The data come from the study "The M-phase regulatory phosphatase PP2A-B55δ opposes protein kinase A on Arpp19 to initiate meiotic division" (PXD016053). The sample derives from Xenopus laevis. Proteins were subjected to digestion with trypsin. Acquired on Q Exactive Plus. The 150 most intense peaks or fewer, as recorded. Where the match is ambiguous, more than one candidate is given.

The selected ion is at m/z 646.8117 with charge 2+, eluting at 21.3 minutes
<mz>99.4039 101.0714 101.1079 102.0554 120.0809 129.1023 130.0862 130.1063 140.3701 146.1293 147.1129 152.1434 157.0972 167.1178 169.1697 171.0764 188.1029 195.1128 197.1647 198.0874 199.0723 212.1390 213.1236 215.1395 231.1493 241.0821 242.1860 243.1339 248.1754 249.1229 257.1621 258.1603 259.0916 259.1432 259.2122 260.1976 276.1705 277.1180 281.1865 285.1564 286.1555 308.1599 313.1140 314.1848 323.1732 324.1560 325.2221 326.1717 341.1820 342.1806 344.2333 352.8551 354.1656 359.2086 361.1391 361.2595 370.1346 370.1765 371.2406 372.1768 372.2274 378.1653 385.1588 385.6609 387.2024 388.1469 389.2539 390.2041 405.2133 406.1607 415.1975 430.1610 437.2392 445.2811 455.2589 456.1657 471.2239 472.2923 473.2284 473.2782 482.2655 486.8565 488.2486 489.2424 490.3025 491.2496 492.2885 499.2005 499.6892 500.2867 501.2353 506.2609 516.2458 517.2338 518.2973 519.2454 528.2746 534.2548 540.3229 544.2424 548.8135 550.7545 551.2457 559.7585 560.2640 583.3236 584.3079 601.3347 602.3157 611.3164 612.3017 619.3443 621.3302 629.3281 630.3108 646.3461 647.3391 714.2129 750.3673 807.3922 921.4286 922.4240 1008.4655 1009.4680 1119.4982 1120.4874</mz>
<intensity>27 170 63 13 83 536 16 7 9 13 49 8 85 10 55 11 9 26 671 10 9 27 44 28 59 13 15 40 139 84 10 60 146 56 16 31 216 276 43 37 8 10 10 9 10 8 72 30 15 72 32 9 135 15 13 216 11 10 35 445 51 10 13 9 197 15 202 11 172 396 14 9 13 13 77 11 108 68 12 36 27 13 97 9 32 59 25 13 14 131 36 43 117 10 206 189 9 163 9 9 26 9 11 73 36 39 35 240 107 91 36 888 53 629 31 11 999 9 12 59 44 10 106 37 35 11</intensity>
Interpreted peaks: y1 +K (147.11), y2 +L (260.20), y4 +MT (492.29), y5 +E (621.33), y6 +E (750.37), y7 +G (807.39), y8 +N (921.43), y9 +S (1008.47), b2 +GV (157.10), b3 +Q (285.16), y1-NH3 (130.09), y2-H2O (242.19), y10-NH3 (1119.50), y10-H2O^2 (559.76), a2 (129.10), a3 (257.16), imm(Q) (101.07), imm(K) (101.11), imm(E) (102.06), a2+i (130.11), y10-H2O^2+i (560.26), y8+i (922.42), y9+i (1009.47)
Shortlist: {"GVQSNGEEMTLK": "fairly high"}
Mods: none; Molecular formula: C52H89N15O21S; Precursor error: +0.8 ppm; Share of listed intensity explained: 14%; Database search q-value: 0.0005; Residues whose order the peaks leave open: G1-V2, M9-T10